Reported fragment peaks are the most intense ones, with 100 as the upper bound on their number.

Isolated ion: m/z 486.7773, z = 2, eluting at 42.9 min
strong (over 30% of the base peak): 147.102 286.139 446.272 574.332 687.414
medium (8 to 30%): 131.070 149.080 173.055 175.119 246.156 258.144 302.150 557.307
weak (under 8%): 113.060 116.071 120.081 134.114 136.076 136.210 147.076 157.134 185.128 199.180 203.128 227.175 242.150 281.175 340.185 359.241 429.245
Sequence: DGILQSLAR (99%)
Modifications: none
Elemental formula: C41H73N13O14
Calculated mass: 971.5400 Da
Share of listed intensity explained: 75%
Precursor neutral mass: 971.540 Da
Assigned peaks: 175.119 y(1), 246.156 y(2), 359.241 y(3), 446.272 y(4), 574.332 y(5), 687.414 y(6), 173.055 b(2), 286.139 b(3), 429.245 y(4)-NH3, 557.307 y(5)-NH3, 258.144 a(3), 157.134 internal LA-CO, 185.128 internal LA, 199.180 internal IL-CO, 227.175 internal IL, 242.150 internal LQ

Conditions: The sample was sourced from Oryza sativa. Recorded for this sample: material: etiolated seedlings; treatment: ethylene; dose: 10 μL/L; time: 8 h ethylene, 2-day-old seedlings; extract: GFP-Trap immunoprecipitation. Digestion: trypsin. Instrument: Q Exactive.